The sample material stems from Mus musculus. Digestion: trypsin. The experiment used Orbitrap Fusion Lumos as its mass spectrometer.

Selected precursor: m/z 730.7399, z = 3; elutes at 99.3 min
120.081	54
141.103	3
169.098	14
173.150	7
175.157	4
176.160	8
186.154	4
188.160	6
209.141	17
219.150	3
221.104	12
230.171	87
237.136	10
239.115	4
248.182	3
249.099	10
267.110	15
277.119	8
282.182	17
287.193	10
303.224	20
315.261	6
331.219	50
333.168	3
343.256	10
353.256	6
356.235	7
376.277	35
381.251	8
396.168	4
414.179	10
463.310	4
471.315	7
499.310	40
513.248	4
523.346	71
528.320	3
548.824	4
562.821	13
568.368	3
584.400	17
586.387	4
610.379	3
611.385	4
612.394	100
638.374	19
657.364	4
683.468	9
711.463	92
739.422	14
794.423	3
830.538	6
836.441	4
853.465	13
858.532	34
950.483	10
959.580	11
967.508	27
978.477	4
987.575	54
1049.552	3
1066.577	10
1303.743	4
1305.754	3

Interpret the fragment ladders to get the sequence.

For precursor m/z 730.7399 and charge 3+: neutral mass 2189.198 Da.

From a start of water plus a proton (19.018), the y ions read from the C-terminal end:
y1 376.277: +357.259 = K(+229.16)
y2 523.346: +147.069 = F
y3 638.374: +115.028 = D
y4 739.422: +101.048 = T
y5 853.465: +114.043 = N
y6 967.508: +114.043 = N
y7 1066.577: +99.069 = V
What remains between the final y ion and the whole peptide (MH+)? 1123.63 = an open gap

Start at 1.007 (a proton) and follow the b series from the N-terminus:
b1 331.219: +330.212 = T with the terminal +229.16
b3 499.310: +168.091 = a gap consistent with A + P
b4 612.394: +113.084 = L/I
b5 711.463: +99.069 = V
b6 858.532: +147.069 = F
b7 987.575: +129.043 = E

From b 987.575, y 1066.577 and the neutral mass: 137.06 = H

Sequence with mass gaps: [+229.1629]-T[168.091 Da]LVFEHVNNTDFK[+229.1629]. Leu and Ile weigh the same, so both are written L.

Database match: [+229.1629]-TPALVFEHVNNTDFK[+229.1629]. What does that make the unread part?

PA weighs 168.090, for the gap of 168.091.
The peptide's calculated mass is 2189.189 Da.

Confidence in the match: secure, 99%
Annotated peaks: 376.28 (y1); 523.35 (y2); 638.37 (y3); 739.42 (y4); 853.47 (y5); 967.51 (y6); 1066.58 (y7); 331.22 (b1); 499.31 (b3); 612.39 (b4); 711.46 (b5); 858.53 (b6); 987.58 (b7); 562.82 (b8++); 836.44 (y5-NH3); 950.48 (y6-NH3); 1049.55 (y7-NH3); 303.22 (a1); 471.32 (a3); 584.40 (a4); 683.47 (a5); 830.54 (a6); 959.58 (a7); 141.10 (internal PA-CO); 169.10 (internal PA); 209.14 (internal HV-CO); 237.14 (internal HV); 239.12 (internal EH-CO); 249.10 (internal EH-H2O); 267.11 (internal EH); 277.12 (internal FE); 282.18 (internal PAL); 381.25 (internal PALV); 396.17 (internal FEH-H2O); 414.18 (internal FEH); 513.25 (internal VFEH); 528.32 (internal PALVF); 657.36 (internal PALVFE); 120.08 (imm(F)); 230.17 (cleaved tag)